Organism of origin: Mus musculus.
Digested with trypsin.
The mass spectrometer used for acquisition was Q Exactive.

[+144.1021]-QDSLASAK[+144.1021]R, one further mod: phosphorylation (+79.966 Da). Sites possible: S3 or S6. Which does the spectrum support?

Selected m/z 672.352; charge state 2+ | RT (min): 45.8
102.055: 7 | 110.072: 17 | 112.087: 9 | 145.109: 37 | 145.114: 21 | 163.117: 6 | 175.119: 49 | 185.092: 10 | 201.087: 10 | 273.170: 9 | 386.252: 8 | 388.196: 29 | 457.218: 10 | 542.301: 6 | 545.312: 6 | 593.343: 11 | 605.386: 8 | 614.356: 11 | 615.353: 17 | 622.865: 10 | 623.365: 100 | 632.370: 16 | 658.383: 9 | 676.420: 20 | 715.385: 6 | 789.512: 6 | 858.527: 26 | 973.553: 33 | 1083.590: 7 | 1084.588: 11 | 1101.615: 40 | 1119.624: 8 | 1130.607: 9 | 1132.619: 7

The site is S3, that is, [+144.1021]-QDS[+79.9663]LASAK[+144.1021]R. Fits S3, not S6: y4+ at 605.386, y5+ at 676.420 and y6+ at 789.512.

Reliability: 99%
Peak annotations: 623.365: precursor-H3PO4++, 175.119: y1+, 145.109: whole tag, 973.553: y8-H3PO4+, 388.196: b2+, 858.527: y7-H3PO4+, 676.420: y5+, 457.218: b3-H3PO4+, 273.170: b1+, 112.087: R-NH3 immonium, 386.252: y6-H2O++, 605.386: y4+, 789.512: y6+